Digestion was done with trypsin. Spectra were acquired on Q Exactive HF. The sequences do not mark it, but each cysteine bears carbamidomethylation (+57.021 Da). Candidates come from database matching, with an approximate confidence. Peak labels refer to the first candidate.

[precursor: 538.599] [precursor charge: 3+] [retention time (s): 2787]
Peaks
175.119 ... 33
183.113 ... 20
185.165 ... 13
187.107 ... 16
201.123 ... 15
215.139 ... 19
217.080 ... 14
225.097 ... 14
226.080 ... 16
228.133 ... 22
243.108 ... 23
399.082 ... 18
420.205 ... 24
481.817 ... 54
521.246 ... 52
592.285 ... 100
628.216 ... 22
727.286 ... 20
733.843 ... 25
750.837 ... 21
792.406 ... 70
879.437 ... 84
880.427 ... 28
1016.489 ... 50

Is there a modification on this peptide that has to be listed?
The answer is no.

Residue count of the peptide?
14 residues long.

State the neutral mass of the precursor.
Neutral mass = 3 × (m/z − 1.00728) = 1612.775 Da.

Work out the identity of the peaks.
[(175.119, "y(1)"), (420.205, "y(3)"), (521.246, "y(4)"), (592.285, "y(5)"), (792.406, "y(7)"), (879.437, "y(8)"), (1016.489, "y(9)"), (228.133, "b(2)"), (183.113, "SL-H2O internal"), (201.123, "SL internal"), (225.097, "HS internal"), (243.108, "NQ internal")]

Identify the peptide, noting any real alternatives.
INQNQHSSLATMNR (confidence 99%)

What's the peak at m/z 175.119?
The m/z 175.119 peak is y(1), meaning the last residue (R), charge 1+.

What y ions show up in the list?
y1, y3, y4, y5, y7, y8 and y9.

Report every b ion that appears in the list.
b2.